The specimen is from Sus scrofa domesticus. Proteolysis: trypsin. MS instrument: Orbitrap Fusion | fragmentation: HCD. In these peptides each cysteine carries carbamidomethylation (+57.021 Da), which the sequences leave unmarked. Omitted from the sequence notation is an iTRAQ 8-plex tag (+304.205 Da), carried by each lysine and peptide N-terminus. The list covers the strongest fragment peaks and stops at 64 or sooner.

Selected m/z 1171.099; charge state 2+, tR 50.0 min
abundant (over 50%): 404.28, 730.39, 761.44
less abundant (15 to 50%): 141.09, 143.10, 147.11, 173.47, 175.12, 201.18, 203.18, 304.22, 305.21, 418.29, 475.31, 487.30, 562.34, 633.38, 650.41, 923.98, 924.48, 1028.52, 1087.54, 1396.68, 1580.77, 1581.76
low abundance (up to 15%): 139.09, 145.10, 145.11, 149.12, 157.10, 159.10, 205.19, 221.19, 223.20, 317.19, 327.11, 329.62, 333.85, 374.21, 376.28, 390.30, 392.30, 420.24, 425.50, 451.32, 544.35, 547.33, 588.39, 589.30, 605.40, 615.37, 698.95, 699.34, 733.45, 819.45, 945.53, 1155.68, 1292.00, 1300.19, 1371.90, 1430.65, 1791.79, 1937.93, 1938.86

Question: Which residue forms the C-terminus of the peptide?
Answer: Residue: arginine (R).

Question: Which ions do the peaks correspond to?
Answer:
175.12  y1 +R
374.21  y3 +AQ
487.30  y4 +L
730.39  y7 +AGD
1087.54  y10 +ELD
1396.68  y13 +PPD
1580.77  y15 +PS
1937.93  y19
404.28  b1 +V
475.31  b2 +A
562.34  b3 +S
633.38  b4 +A
761.44  b5 +Q
945.53  b7 +PS
544.35  b3-H2O
615.37  b4-H2O
376.28  a1
733.45  a5

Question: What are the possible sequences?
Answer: VASAQPSPPDELDAGDLAQR (high, 99%)

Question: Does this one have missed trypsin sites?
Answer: Missed cleavages: none.

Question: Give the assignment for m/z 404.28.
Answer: At m/z 404.28 the ion is b1, which denotes the first residue (V), charge 1+.